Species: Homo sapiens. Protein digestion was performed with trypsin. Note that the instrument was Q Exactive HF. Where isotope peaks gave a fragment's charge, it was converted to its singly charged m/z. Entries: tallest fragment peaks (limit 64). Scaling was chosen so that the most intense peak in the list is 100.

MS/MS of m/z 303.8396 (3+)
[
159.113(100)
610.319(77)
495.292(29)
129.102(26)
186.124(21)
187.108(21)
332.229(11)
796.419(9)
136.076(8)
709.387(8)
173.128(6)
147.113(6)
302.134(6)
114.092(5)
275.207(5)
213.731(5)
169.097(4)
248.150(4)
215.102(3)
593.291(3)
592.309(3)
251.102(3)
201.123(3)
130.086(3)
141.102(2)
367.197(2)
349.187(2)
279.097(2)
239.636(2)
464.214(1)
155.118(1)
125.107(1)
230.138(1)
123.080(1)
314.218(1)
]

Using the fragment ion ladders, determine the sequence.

Neutral mass 908.497 Da (precursor m/z 303.8396, 3+).

The y series is read from the C-terminus and starts from water plus a proton (19.018):
y1 147.113: +128.095 = K
y2 275.207: +128.094 = K
y3 332.229: +57.022 = G
y4 495.292: +163.063 = Y
y5 610.319: +115.027 = D
y6 709.387: +99.068 = V
y7 796.419: +87.032 = S
Subtract the last y ion from the whole peptide (MH+): 113.09 = L/I

This spectrum was matched to LSVDYGKK, which has a computed mass of 908.497 Da. Note that the steps do not separate L from I.

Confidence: 99%
Fragment matches: 129.102 is y1-H2O; 130.086 is y1-NH3; 136.076 is Imm-Y; 147.113 is y1; 159.113 is int SV-CO; 169.097 is int SV-H2O; 173.128 is a2; 186.124 is int GK; 187.108 is int SV; 201.123 is b2; 215.102 is int VD; 239.636 is y4-NH3²⁺; 248.150 is y4²⁺; 251.102 is int DY-CO; 275.207 is y2; 279.097 is int DY; 302.134 is int SVD; 314.218 is y3-H2O; 332.229 is y3; 349.187 is int YGK; 464.214 is int DYGK; 495.292 is y4; 592.309 is y5-H2O; 593.291 is y5-NH3; 610.319 is y5; 709.387 is y6; 796.419 is y7